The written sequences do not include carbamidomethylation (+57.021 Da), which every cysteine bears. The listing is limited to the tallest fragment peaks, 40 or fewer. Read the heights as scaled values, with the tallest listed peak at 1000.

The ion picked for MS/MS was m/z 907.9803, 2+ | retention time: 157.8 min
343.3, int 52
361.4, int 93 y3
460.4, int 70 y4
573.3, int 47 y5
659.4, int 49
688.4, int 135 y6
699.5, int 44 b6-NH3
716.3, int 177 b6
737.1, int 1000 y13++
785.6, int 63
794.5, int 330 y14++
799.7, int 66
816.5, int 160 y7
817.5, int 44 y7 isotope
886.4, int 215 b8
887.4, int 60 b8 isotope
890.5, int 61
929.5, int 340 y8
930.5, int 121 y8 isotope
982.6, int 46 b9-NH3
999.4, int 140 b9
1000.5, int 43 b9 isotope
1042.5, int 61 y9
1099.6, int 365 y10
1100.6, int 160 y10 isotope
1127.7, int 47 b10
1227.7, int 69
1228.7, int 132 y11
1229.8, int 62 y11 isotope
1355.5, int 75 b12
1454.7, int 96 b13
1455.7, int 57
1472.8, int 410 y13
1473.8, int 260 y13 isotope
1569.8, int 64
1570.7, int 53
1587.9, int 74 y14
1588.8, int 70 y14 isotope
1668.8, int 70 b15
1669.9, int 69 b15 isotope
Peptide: NLDPFEGIIQDIVDVK (0.99)
Molecular formula: C82H131N19O27
Calculated monoisotopic mass: 1813.9462 Da
Precursor mass error: -0.1 ppm

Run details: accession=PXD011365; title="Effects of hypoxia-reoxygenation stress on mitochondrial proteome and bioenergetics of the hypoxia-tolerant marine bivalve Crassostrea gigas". Origin (species): Magallana gigas. The sample: material: gill mitochondria; extract: phosphoprotein-enriched mitochondrial proteins. The protease used was trypsin. How were the ions fragmented? By CID. Fragment masses are of low resolution, good to about 0.5 m/z.